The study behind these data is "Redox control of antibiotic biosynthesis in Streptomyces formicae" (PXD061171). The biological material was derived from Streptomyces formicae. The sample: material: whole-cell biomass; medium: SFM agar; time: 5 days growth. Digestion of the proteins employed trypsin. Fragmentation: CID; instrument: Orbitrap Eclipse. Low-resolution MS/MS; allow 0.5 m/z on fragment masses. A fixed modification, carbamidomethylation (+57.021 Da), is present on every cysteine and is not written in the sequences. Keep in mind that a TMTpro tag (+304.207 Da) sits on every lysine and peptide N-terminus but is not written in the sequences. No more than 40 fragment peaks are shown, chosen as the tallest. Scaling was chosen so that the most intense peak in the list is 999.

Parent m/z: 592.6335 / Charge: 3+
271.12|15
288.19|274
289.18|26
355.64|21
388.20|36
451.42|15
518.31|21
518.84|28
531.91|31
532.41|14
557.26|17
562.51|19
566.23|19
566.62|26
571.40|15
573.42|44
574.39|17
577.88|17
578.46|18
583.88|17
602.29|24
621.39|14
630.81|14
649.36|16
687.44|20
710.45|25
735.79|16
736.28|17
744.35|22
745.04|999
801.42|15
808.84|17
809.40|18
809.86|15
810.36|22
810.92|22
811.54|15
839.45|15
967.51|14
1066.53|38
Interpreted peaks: 288.19 (y2), 355.64 (y6++), 518.31 (b2), 573.42 (y5), 574.39 (y5 isotope), 602.29 (b8++), 710.45 (y6), 745.04 (b11++), 839.45 (y7), 967.51 (y9), 1066.53 (b7)
Sequences that fit:
1) VNMCGAEHGLDLR | 0.99
Formula: C67[13C]7H123N21[15N]2O23S2; Calculated monoisotopic mass: 1774.8779 Da; Share of listed intensity explained: 73%; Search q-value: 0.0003; Source protein: Putative transcriptional regulator (KY5_3559c, A0A291QAQ6); Residues: 33-45; Organism: Streptomyces formicae; Neutral mass: 1774.879 Da; Residues whose order the peaks leave open: V1-N2, M3-C4, G5-A6, G9-D11, L12-R13